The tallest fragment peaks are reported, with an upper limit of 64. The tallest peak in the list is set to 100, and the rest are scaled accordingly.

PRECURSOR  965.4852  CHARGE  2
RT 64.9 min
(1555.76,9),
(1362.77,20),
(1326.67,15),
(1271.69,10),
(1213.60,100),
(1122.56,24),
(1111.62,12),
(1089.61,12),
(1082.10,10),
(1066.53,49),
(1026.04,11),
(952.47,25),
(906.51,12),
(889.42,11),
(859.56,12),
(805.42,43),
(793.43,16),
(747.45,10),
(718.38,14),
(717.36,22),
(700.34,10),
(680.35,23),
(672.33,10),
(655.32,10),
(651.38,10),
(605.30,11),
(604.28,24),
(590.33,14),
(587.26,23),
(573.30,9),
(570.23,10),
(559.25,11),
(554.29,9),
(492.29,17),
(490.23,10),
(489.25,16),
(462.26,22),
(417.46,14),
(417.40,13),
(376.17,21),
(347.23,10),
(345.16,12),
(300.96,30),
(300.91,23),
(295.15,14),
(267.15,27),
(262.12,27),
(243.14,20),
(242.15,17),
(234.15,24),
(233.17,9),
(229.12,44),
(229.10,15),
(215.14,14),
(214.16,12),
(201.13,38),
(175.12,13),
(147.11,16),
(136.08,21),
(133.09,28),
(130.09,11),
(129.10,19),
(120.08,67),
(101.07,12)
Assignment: DIFNNIFNFSQQDLSK - high, 99%
Chemical formula: C87H128N22O28; Bond coverage: 13 of 15; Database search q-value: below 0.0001; Protein match: AAA family ATPase (KIJ12_02495, A0A9Q3SUN3); Position in protein: 121-136; Taxon: Leuconostoc gasicomitatum; Order not fixed by the main ion series: D1-I2, F3-N4
Matched peaks: 101.07 (imm. Q); 120.08 (imm. F); 129.10 (y1-H2O); 130.09 (y1-NH3); 147.11 (y1); 201.13 (a2); 229.12 (b2); 234.15 (y2); 262.12 (int(FN)); 347.23 (y3); 462.26 (y4); 489.25 (int(IFNN)); 490.23 (b4); 573.30 (y5-NH3); 587.26 (b5-NH3); 590.33 (y5); 604.28 (b5); 655.32 (y11-NH3(2+)); 700.34 (b6-NH3); 717.36 (b6); 718.38 (y6); 805.42 (y7); 952.47 (y8); 1066.53 (y9); 1213.60 (y10); 1326.67 (y11)

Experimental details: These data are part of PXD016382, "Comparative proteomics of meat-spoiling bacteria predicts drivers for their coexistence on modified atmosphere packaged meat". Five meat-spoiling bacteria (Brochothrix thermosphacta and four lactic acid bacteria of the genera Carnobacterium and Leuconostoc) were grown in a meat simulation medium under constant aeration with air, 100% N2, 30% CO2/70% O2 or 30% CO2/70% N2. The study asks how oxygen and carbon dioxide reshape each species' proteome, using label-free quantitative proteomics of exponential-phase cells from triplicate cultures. Conditions of this sample: material: bacterial cells; medium: meat simulation medium; time: exponential growth phase. Proteolytic enzyme: trypsin. MS/MS on Q Exactive HF-X, fragmentation by HCD.